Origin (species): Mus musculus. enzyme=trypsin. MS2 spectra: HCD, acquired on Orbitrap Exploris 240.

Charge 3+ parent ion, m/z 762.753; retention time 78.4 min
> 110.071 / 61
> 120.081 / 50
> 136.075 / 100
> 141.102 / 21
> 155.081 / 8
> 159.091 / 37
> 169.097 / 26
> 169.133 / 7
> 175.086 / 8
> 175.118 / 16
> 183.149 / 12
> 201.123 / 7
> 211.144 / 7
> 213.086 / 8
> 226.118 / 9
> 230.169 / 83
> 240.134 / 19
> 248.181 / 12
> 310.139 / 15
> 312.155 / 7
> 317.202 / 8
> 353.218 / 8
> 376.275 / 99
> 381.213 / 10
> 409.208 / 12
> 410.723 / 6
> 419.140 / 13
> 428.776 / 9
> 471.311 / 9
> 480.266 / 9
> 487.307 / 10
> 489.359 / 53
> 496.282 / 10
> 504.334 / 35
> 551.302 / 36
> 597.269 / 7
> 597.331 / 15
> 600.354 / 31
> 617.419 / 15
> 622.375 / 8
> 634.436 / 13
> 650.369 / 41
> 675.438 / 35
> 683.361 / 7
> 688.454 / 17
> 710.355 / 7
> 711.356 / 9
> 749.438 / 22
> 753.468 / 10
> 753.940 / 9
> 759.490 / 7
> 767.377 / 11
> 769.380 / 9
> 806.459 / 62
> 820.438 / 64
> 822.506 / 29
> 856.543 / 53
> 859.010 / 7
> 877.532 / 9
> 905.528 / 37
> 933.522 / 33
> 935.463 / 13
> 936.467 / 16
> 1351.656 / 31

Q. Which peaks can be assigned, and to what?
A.
376.275	y1 +K[+229.1629]
489.359	y2 +L
675.438	y3 +W
822.506	y4 +F
471.311	b3 +[+229.1629]-GAL
600.354	b4 +E
820.438	b6 +YG
933.522	b7 +I
1351.656	b11
419.140	internal TSDD
120.081	Imm-F
136.075	Imm-Y
159.091	Imm-W
230.169	intact tag

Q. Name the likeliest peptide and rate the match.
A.
  [+229.1629]-GALEYGITSDDIFWLK[+229.1629] (almost certain)
Likely also present: [+229.1629]-SYAVVGVPPDVMGIGPAYAIPAALQK[+229.1629], 4+, precursor 761.43. Ions: b2 480.266, y2 504.334, b3 551.302, y3 617.419, b4 650.369, y4 688.454, b5 749.438, y5 759.490, b6 806.459, y6 856.543, b7 905.528